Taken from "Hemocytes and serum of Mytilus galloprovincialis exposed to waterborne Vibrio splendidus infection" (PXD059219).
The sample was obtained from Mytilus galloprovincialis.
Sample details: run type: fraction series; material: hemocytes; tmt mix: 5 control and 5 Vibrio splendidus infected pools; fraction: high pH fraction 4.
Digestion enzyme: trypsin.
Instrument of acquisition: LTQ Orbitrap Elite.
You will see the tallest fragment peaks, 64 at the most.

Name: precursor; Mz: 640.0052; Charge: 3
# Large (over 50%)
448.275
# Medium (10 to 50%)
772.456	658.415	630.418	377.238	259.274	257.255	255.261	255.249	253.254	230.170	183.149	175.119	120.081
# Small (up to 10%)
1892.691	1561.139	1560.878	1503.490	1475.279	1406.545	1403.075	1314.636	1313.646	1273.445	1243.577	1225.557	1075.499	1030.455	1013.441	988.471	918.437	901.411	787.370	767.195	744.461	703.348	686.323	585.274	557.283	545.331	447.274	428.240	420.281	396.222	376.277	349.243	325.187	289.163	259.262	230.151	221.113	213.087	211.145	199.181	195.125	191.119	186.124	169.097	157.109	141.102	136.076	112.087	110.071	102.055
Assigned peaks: 175.119 [y1], 703.348 [y5], 918.437 [y7], 377.238 [b1], 448.275 [b2], 545.331 [b3], 658.415 [b4], 772.456 [b5], 157.109 [y1-H2O], 428.240 [y3-NH3], 557.283 [y4-NH3], 686.323 [y5-NH3], 787.370 [y6-NH3], 901.411 [y7-NH3], 1030.455 [y8-NH3], 1243.577 [y10-NH3], 349.243 [a1], 420.281 [a2], 630.418 [a4], 744.461 [a5], 141.102 [AP-CO internal], 169.097 [AP internal], 183.149 [PI-CO internal], 211.145 [PI internal], 325.187 [PIN internal], 396.222 [APIN internal], 102.055 [E immonium], 112.087 [R-NH3 immonium], 120.081 [F immonium], 230.170 [whole tag]
Shortlist:
1. (+229.16)-FAPINVENTEENRR (very strong)
Mods: a TMT 6/10/11-plex tag on the N-terminus
Formula: C79[13C]4H133N24[15N]O27
Calculated mass: 1916.9907 Da
Cleavages seen: 8 of 13